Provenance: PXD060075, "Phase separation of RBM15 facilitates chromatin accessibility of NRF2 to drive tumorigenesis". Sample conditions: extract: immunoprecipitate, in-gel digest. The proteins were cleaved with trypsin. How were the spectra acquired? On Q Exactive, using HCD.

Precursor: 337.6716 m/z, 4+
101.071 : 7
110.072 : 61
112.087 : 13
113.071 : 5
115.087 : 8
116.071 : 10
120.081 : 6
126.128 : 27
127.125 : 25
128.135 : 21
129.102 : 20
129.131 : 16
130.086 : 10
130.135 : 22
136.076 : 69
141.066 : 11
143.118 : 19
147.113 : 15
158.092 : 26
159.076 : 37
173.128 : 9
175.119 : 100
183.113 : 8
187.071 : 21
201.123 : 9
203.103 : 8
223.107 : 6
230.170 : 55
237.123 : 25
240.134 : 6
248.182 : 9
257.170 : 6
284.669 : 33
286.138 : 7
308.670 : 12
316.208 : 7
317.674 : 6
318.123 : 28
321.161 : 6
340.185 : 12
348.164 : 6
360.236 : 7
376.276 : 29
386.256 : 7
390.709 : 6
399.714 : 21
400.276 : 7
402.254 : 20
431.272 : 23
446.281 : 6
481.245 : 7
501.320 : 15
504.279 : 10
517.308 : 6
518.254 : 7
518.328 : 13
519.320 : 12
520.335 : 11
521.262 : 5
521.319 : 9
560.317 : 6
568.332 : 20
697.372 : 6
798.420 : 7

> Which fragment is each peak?
110.072 → immonium H
112.087 → immonium R-NH3
136.076 → immonium Y
158.092 → y1-NH3
159.076 → a2
173.128 → VT-CO internal
175.119 → y1
183.113 → VT-H2O internal
187.071 → b2
201.123 → VT internal
284.669 → y4++
286.138 → b3
340.185 → y5-H2O++
360.236 → y2
390.709 → y6-H2O++
399.714 → y6++
431.272 → y3
481.245 → y7++
568.332 → y4
697.372 → y5
798.420 → y6

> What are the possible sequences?
DAVTYTEHAK[Carbamidomethyl]R
Estimated confidence: fairly high, 90%